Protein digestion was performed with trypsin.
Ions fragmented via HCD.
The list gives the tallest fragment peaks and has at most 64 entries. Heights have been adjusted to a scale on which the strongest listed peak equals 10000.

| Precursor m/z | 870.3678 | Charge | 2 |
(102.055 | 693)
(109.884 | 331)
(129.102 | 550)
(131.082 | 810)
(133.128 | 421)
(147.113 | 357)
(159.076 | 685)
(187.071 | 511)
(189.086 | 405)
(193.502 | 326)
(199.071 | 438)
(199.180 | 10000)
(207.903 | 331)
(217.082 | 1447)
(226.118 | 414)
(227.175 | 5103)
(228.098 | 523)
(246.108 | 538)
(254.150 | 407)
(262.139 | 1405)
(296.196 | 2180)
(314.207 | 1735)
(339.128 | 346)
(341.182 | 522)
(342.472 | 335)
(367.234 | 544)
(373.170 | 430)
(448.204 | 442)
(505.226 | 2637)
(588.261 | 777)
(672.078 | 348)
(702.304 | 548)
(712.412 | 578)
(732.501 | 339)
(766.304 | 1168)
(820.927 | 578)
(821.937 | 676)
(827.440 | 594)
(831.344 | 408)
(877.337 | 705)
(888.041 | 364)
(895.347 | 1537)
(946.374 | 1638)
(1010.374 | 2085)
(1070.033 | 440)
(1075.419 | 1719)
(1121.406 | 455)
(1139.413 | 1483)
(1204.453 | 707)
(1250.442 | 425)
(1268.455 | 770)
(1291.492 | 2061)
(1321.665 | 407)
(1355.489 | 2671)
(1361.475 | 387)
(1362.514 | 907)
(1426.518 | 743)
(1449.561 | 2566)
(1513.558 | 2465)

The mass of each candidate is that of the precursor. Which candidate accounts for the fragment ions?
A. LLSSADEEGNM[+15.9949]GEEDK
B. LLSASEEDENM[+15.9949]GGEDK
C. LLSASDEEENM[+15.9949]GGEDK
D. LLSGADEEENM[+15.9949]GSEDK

B, that is, LLSASEEDENM[+15.9949]GGEDK. Series b and y, matched ions: 8 for A, 14 for B, 12 for C and 6 for D.

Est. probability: 99%
Assignments: immonium E (102.06) | y1-H2O (129.10) | internal SA-CO (131.08) | y1 (147.11) | internal SA (159.08) | internal GE (187.07) | internal SE-CO (189.09) | internal SE-H2O (199.07) | a2 (199.18) | internal SE (217.08) | b2 (227.18) | internal SAS-H2O (228.10) | internal SAS (246.11) | y2 (262.14) | b3-H2O (296.20) | b3 (314.21) | b4-H2O (367.23) | y3-H2O (373.17) | y4 (448.20) | y5 (505.23) | y6-CH4SO (588.26) | y7-CH4SO (702.30) | y7 (766.30) | y8-CH4SO (831.34) | y8-H2O (877.34) | y8 (895.35) | y9-CH4SO (946.37) | y9 (1010.37) | y10-CH4SO (1075.42) | y10-H2O (1121.41) | y10 (1139.41) | y11-CH4SO (1204.45) | y11-H2O (1250.44) | y11 (1268.46) | y12-CH4SO (1291.49) | y12 (1355.49) | y13 (1426.52) | y14-CH4SO (1449.56) | y14 (1513.56)